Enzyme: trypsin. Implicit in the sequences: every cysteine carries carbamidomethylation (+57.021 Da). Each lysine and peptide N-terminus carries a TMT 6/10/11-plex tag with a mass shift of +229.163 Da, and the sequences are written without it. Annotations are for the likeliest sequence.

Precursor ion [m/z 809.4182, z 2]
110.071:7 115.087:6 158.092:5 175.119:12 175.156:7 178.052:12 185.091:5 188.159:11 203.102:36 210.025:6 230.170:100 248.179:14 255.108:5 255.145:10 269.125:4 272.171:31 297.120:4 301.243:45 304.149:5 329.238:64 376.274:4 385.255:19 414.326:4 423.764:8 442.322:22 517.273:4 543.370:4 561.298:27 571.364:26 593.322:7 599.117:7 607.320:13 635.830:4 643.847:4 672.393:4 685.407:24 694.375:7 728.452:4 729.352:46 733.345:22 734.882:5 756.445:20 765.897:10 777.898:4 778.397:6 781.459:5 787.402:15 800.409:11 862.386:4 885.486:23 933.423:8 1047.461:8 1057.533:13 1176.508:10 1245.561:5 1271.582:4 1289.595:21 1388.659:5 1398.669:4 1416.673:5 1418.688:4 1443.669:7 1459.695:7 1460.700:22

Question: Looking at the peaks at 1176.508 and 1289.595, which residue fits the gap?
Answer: That is a gap of 113.087, so it matches leucine or isoleucine (L/I) (residue mass 113.084).

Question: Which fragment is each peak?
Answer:
* 203.102 = y2
* 304.149 = y3
* 561.298 = y5
* 733.345 = y7
* 862.386 = y8
* 933.423 = y9
* 1047.461 = y10
* 1176.508 = y11
* 1289.595 = y12
* 329.238 = b1
* 442.322 = b2
* 571.364 = b3
* 685.407 = b4
* 756.445 = b5
* 885.486 = b6
* 1057.533 = b8
* 607.320 = b9++
* 185.091 = y2-H2O
* 1271.582 = y12-H2O
* 301.243 = a1
* 414.326 = a2
* 543.370 = a3
* 728.452 = a5
* 800.409 = p-H2O++
* 230.170 = whole tag

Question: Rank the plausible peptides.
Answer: VLENAEGDRTTPS
Chance of being right: 0.99
Competing matches: n/a

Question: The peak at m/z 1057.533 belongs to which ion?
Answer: m/z 1057.533 is due to b8, that is, the first 8 residues (VLENAEGD), charge 1+.

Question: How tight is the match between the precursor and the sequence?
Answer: The mass error is +0.6 ppm, as the calculated m/z is 809.4177.

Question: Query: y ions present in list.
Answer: y2, y3, y5, y7, y8, y9, y10, y11 and y12.